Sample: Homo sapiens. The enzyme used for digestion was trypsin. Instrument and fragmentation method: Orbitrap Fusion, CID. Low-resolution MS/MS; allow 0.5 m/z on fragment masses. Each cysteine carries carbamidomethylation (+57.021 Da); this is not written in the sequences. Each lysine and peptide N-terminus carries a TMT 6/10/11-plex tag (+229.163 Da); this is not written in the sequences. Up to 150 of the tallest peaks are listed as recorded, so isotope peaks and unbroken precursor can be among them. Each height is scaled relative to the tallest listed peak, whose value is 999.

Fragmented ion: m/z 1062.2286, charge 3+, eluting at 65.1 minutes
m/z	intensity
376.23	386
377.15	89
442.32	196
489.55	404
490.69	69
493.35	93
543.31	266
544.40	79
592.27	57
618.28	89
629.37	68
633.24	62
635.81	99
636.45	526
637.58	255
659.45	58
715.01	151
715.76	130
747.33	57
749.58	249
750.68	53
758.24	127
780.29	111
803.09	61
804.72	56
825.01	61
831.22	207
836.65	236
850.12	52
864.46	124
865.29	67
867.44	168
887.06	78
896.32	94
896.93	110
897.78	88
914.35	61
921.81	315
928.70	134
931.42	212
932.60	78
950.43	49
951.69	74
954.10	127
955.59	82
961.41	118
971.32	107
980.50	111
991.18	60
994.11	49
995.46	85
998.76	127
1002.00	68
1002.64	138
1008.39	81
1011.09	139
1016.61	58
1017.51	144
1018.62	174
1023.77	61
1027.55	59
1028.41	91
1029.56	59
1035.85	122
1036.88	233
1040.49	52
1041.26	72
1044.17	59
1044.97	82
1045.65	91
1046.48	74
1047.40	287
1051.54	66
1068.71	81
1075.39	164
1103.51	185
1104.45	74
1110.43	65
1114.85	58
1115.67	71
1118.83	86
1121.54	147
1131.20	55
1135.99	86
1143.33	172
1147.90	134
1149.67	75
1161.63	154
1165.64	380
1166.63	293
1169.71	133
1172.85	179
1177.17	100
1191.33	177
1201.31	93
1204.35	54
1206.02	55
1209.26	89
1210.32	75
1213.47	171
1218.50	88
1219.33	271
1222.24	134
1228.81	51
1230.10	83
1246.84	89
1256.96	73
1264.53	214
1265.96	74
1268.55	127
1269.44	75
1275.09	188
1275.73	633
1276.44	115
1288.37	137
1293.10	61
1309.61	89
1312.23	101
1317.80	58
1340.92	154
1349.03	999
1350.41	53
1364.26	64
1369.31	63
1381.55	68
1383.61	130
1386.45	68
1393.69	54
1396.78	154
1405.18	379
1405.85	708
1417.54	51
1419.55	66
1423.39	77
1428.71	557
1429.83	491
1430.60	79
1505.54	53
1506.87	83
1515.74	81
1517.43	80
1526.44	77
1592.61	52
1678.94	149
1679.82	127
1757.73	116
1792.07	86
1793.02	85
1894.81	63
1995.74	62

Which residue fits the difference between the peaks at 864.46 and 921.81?
The gap comes to 57.35. The residue that fits is glycine (G), residue mass 57.02.

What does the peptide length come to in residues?
24 residues in total.

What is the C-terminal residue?
That is lysine (K).

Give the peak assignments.
y1 +K	376.23
y2 +L	489.55
y3 +F	636.45
y4 +I	749.58
y5 +D	864.46
y6 +G	921.81
y8 +ED	1165.64
y10 +EV	1393.69
y11 +L	1506.87
b2 +VI	442.32
b3 +T	543.31
b6 +PYQ	931.42
b8 +DG	1103.51
b12	1515.74
b13 +Y	1678.94
b14 +L	1792.07
b14++	896.93
b15++ +E	961.41
b17++ +VE	1075.39
b20++ +DGD	1218.50
b21++ +I	1275.09
b22++ +F	1349.03
b23++ +L	1405.18
y7-H2O or a7	1018.62
b11 or y23++	1428.71
y1 isotope	377.15
y2 isotope	490.69
b3 isotope	544.40
y3 isotope	637.58
y4 isotope	750.68
y5 isotope	865.29
b6 isotope	932.60
b8 isotope	1104.45
y8 isotope	1166.63
b13 isotope	1679.82
b14 isotope	1793.02

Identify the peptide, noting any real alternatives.
#1 VITPYQDGPDISYLEVEDGDIFLK: 0.99

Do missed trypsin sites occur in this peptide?
None.

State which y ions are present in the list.
y1, y2, y3, y4, y5, y6, y8, y10 and y11.

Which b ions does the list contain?
b2, b3, b6, b8, b12, b13, b14, b15, b17, b20, b21, b22 and b23.